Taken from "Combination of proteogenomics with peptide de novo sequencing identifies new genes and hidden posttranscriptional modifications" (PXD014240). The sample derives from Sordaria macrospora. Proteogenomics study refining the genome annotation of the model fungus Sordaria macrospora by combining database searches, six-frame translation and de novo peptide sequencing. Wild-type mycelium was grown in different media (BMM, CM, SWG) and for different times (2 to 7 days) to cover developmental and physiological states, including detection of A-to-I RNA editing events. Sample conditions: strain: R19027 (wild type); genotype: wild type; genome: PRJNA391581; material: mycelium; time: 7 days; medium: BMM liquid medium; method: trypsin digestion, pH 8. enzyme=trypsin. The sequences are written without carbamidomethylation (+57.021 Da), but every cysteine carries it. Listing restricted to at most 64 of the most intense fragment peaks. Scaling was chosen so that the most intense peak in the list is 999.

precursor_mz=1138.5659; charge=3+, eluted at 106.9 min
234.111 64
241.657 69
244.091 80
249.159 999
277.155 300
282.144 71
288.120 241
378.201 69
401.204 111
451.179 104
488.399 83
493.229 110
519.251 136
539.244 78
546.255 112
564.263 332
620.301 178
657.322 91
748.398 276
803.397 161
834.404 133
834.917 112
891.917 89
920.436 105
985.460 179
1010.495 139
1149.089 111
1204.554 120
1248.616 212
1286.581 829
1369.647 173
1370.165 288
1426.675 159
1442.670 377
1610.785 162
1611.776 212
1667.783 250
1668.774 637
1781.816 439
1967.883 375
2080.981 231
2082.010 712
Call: LYTDAINEAQTILWNGPAGVFEFDKFAN[-17.0265]GTK, very weak
Assigned peaks:
234.111 64 ?
241.657 69 ?
244.091 80 internal NE
249.159 999 a2
277.155 300 b2
282.144 71 ?
288.120 241 internal TDA
378.201 69 b3
401.204 111 internal TDAI
451.179 104 internal YTDA
488.399 83 ?
493.229 110 b4
519.251 136 ?
539.244 78 ?
546.255 112 b5-H2O
564.263 332 b5
620.301 178 y6
657.322 91 ?
748.398 276 y7
803.397 161 ?
834.404 133 y16²⁺
834.917 112 ?
891.917 89 ?
920.436 105 b8
985.460 179 ?
1010.495 139 y9
1149.089 111 ?
1204.554 120 ?
1248.616 212 ?
1286.581 829 y11
1369.647 173 ?
1370.165 288 ?
1426.675 159 ?
1442.670 377 y13
1610.785 162 y15
1611.776 212 y15+i
1667.783 250 y16
1668.774 637 ?
1781.816 439 y17
1967.883 375 ?
2080.981 231 y19
2082.010 712 ?